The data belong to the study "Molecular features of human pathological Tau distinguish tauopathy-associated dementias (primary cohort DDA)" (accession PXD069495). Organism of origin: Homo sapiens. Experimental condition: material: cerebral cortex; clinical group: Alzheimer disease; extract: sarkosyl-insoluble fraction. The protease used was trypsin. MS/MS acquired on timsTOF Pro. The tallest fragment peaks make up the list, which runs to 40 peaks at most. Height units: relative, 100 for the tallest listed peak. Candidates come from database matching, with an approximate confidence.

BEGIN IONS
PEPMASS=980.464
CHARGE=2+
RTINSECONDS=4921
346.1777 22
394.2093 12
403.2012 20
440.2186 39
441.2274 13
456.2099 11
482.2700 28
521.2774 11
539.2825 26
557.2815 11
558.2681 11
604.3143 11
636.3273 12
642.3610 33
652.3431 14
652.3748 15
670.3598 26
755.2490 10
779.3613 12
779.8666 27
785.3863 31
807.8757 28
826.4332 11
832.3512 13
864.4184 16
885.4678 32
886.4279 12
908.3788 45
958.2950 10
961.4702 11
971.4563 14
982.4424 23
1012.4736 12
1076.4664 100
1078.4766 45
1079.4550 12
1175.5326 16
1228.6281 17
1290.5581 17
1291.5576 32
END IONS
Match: (fo)-GFIGPGIDVPAPDM(ox)STGER
P(correct): 35%
Assigned peaks: 346.1777 [b3] | 403.2012 [b4] | 557.2815 [b6] | 642.3610 [a7] | 652.3431 [b7-H2O] | 670.3598 [b7] | 779.3613 [y15(2+)] | 785.3863 [b8] | 807.8757 [y16(2+)] | 864.4184 [y17(2+)] | 908.3788 [y8] | 971.4563 [precursor-H2O(2+)] | 1012.4736 [y10-CH4SO] | 1076.4664 [y10] | 1175.5326 [y11] | 1290.5581 [y12]